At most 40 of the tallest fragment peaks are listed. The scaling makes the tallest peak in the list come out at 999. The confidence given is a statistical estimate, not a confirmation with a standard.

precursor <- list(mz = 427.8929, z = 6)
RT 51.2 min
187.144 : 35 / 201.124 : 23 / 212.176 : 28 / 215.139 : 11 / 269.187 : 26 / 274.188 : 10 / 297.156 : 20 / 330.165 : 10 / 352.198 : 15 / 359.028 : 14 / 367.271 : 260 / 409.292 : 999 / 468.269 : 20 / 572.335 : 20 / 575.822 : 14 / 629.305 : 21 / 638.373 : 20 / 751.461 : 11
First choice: TLDPKDWKNQDHYAVLGLGHVR (90%)
Mods: none
Formula: C115H176N34O33
Monoisotopic mass: 2561.3139 Da
Precursor error: -0.1 ppm
Bonds covered: 6 of 21
Organism: Mus musculus
Precursor neutral mass: 2561.314 Da
Order not fixed by the main ion series: T1-L2, P4-V15, G17-L18, G19-H20, V21-R22
Identified fragments: 187.14: a2+, 468.27: y4+, 638.37: y6+, 215.14: b2+, 751.46: y7+, 274.19: y2+, 330.17: b3+

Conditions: Source organism: Mus musculus. Sample conditions: material: nuclear extract; extract: GFP-trap immunoprecipitate. Proteins were digested with trypsin. Setup: Q Exactive HF-X, HCD.